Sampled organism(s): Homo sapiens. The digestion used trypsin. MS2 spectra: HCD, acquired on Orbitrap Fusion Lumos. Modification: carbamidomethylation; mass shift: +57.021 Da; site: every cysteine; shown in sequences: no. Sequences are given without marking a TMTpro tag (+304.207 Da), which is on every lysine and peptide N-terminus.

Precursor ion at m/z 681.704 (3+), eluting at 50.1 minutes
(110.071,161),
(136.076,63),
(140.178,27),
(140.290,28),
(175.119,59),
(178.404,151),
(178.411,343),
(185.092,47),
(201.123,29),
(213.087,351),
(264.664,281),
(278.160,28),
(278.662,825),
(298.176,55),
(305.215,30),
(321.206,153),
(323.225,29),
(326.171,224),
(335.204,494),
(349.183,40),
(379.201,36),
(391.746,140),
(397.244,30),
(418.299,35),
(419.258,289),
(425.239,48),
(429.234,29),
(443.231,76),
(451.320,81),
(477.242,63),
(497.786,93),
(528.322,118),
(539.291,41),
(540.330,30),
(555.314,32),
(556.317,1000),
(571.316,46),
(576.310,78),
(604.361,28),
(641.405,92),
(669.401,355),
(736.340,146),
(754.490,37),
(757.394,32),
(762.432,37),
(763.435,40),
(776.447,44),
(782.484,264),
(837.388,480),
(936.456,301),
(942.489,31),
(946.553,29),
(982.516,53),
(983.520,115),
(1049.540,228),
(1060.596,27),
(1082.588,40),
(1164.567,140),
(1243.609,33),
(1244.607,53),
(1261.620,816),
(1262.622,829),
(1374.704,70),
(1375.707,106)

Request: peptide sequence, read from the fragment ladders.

The precursor is at m/z 681.704, its charge is 3+, and its neutral mass is 2042.090 Da.

Beginning at water plus a proton (19.018), read the y ions from the C-terminus:
y1 175.119: +156.101 = R
y3 349.183: +174.064 = maybe S + S
y4 477.242: +128.059 = Q
y5 576.310: +99.068 = V
y6 736.340: +160.030 = C(+57.02)
y7 837.388: +101.048 = T
y8 936.456: +99.068 = V
y9 1049.540: +113.084 = L/I
y10 1164.567: +115.027 = D
y11 1261.620: +97.053 = P
y12 1374.704: +113.084 = L/I
Whole peptide (MH+) minus the last y ion: 668.39 = an unassigned stretch

Start at 1.007 (a proton) and follow the b series from the N-terminus:
b1 419.258: +418.251 = N with the terminal +304.21
b2 556.317: +137.059 = H
b3 669.401: +113.084 = L/I
b4 782.484: +113.083 = L/I

What the steps support is NHLLPDLVTCVQ[174.064 Da]R; they leave the rest open. L stands for leucine or isoleucine, which have the same mass.

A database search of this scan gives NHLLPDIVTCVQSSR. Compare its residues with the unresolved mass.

SS weighs 174.064, for the gap of 174.064.
The whole peptide comes to 2042.090 Da, against 2042.090 measured.

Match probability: 0.99
Marked peaks: 110.071 imm H; 175.119 y1+; 185.092 int(PD-CO); 201.123 int(VT); 213.087 int(PD); 278.662 b2++; 305.215 tag ion; 326.171 int(LPD); 335.204 b3++; 349.183 y3+; 391.746 b4++; 419.258 b1+; 425.239 int(PDIV); 429.234 int(DIVT); 477.242 y4+; 497.786 b6++; 528.322 a2+; 539.291 b2-NH3+; 556.317 b2+; 576.310 y5+; 641.405 a3+; 669.401 b3+; 736.340 y6+; 754.490 a4+; 782.484 b4+; 837.388 y7+; 936.456 y8+; 1049.540 y9+; 1164.567 y10+; 1243.609 y11-H2O+; 1261.620 y11+; 1262.622 y11+ M+1; 1374.704 y12+; 1375.707 y12+ M+1